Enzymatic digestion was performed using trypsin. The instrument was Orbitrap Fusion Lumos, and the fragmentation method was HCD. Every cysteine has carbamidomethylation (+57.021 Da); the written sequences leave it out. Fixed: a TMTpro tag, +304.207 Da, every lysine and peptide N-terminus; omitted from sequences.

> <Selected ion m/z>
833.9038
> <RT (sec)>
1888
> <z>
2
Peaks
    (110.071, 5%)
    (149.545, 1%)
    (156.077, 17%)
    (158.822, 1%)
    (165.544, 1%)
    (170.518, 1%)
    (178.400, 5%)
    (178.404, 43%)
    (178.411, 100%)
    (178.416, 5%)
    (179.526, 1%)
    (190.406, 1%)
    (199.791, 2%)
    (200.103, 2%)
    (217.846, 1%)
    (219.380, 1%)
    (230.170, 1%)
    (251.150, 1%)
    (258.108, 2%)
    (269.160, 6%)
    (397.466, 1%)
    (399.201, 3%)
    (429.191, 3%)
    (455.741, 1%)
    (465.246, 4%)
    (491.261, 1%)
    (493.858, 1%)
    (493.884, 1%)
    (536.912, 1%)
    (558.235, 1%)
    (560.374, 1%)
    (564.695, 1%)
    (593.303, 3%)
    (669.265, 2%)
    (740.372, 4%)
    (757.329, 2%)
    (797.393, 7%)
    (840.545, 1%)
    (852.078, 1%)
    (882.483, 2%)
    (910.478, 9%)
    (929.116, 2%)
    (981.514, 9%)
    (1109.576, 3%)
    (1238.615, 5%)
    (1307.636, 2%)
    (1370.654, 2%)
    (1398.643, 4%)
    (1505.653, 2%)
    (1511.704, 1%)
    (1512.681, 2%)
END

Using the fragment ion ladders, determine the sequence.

The precursor sits at m/z 833.9038 with charge 2+, so the neutral mass is 1665.793 Da.

y series | from C-terminus | start H2O + H+ (19.018):
y1 156.077: +137.059 = H
y2 269.160: +113.083 = L/I
y3 429.191: +160.031 = C(+57.02)
y4 558.235: +129.044 = E
y6 757.329: +199.094 = a gap (could be A + Q, in either order)
Whole peptide (MH+) minus the last y ion: 909.47 = an open gap

b series read N-terminus first; origin at a proton (1.007):
b1 465.246: +464.239 = C(+57.02) with the terminal +304.21
b2 593.303: +128.057 = Q
b3 740.372: +147.069 = F
b4 797.393: +57.021 = G
b5 910.478: +113.085 = L/I
b6 981.514: +71.036 = A
b7 1109.576: +128.062 = Q
b8 1238.615: +129.039 = E
b9 1398.643: +160.028 = C(+57.02)
The last b ion falls 250.15 short of MH+ minus water, which corresponds to a gap (could be H + L/I, in either order)

Peptide: CQFGLAQECLH | calculated mass: 1665.793 Da. Telling L from I takes more than these masses.

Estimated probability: 99%
Fragment assignments: 156.077 -> y1, 910.478 -> b5, 981.514 -> b6, 797.393 -> b4, 269.160 -> y2, 110.071 -> imm(H), 1238.615 -> b8, 1398.643 -> b9, 740.372 -> b3, 465.246 -> b1, 429.191 -> y3, 593.303 -> b2, 1109.576 -> b7, 757.329 -> y6, 1370.654 -> a9, 882.483 -> a5, 669.265 -> y5-NH3, 251.150 -> y2-H2O, 558.235 -> y4